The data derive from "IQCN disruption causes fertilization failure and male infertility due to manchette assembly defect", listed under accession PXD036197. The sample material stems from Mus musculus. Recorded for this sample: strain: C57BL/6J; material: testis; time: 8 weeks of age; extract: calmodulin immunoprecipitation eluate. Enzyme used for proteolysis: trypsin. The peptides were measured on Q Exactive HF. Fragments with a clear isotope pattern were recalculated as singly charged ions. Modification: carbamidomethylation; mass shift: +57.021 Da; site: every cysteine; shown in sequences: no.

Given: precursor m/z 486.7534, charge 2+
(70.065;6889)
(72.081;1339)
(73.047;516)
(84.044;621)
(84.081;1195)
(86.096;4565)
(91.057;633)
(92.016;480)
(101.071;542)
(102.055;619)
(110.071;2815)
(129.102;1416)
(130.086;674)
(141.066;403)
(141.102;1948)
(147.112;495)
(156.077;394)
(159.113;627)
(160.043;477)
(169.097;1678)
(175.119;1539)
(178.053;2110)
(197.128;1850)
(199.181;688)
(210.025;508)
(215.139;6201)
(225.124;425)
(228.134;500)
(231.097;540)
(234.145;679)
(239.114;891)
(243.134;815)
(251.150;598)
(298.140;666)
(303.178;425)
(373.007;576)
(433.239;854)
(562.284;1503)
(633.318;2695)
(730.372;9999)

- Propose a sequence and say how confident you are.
  ELPAEAQSK (0.99)

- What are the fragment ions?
  imm. P 70.065
imm. E-18 84.044
imm. K-17 84.081
imm. L/I 86.096
imm. Q 101.071
a_1 102.055
y_1-18 129.102
y_1-17 130.086
int. PA-28 141.102
y_1 147.112
int. PA 169.097
a_2 215.139
b_2-18 225.124
y_2 234.145
b_2 243.134
int. PAE 298.140
y_4 433.239
y_5 562.284
y_6 633.318
y_7 730.372

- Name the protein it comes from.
  Pyruvate dehydrogenase E1 component subunit beta, mitochondrial (Pdhb, Q9D051), residues 211 to 219.